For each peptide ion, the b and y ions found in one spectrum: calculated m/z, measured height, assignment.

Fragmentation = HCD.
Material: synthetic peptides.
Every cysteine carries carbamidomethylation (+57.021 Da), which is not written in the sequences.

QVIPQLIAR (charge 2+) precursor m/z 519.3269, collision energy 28
175.119 1 "y1"
228.134 24 "b2"
246.156 3 "y2"
341.218 11 "b3"
349.221 48 "y6²⁺"
359.240 3 "y3"
405.763 6 "y7²⁺"
472.324 5 "y4"
600.383 4 "y5"
679.414 1 "b6"
697.436 100 "y6"
792.498 1 "b7"
810.520 27 "y7"
909.588 2 "y8"

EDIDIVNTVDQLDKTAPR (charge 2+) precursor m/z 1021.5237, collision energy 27
175.119 9 "y1"
245.077 15 "b2"
272.172 48 "y2"
343.209 37 "y3"
358.161 11 "b3"
444.257 34 "y4"
473.188 93 "b4"
572.352 78 "y5"
586.272 67 "b5"
622.336 3 "y11²⁺"
679.357 24 "y12²⁺"
685.340 43 "b6"
687.378 23 "y6"
728.891 44 "y13²⁺"
785.433 100 "y14²⁺"
799.383 13 "b7"
800.462 22 "y7"
842.947 40 "y15²⁺"
899.489 95 "y16²⁺"
900.431 19 "b8"
928.521 85 "y8"
957.002 15 "y17²⁺"
999.499 28 "b9"
1043.548 83 "y9"
1114.526 19 "b10"
1142.616 51 "y10"
1243.664 47 "y11"
1355.669 4 "b12"
1357.707 100 "y12"
1456.775 57 "y13"
1470.696 9 "b13"
1699.839 3 "b15"
1770.876 4 "b16"

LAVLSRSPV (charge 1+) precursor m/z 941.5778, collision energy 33
185.128 24 "b2"
215.139 31 "y2"
284.197 89 "b3"
397.281 17 "b4"
640.414 100 "b6"
727.446 64 "b7"